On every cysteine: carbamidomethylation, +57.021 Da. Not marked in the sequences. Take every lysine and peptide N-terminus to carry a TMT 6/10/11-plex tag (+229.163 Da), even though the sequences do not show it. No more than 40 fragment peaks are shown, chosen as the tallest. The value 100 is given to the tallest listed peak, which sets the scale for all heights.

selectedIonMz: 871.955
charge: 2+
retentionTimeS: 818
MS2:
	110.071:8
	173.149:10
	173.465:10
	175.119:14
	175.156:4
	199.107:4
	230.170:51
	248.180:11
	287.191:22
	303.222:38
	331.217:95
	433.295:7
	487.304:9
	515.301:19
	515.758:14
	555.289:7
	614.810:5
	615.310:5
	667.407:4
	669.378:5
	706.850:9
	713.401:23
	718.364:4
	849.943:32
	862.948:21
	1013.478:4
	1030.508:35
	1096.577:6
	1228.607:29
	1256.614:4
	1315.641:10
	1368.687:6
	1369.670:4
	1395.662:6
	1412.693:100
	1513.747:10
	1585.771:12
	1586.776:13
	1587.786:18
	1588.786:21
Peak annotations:
- y1, 175.119
- y6, 718.364
- y9, 1030.508
- y9++, 515.758
- y11, 1228.607
- y11++, 614.810
- y12, 1315.641
- y13, 1412.693
- y13++, 706.850
- b1, 331.217
- b3, 515.301
- b5, 713.401
- b9, 1096.577
- b10, 1256.614
- y9-NH3, 1013.478
- y13-NH3, 1395.662
- a1, 303.222
- precursor-H2O++, 862.948
- int PT, 199.107
- cleaved tag, 230.170
- y11++ iso1, 615.310
Potential peptides:
1. TPSPTPTNACQALR - 99%
Matched intensity: 70%; Bonds covered: 8 of 13; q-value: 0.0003; Stretches of unproven order: P4-T5, P6-N8, Q11-L13

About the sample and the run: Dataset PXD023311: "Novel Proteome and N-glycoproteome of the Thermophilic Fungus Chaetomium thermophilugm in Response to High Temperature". Sample origin: Thermochaetoides thermophila. Sample details: strain: CGMCC 3.17990; material: mycelium; medium: CCM medium; time: 3 days growth; temperature: 30, 50 and 55 °C mixed in one TMT set; fraction: 13. enzyme=trypsin. The measurements used Q Exactive Plus as the mass spectrometer and HCD for fragmentation.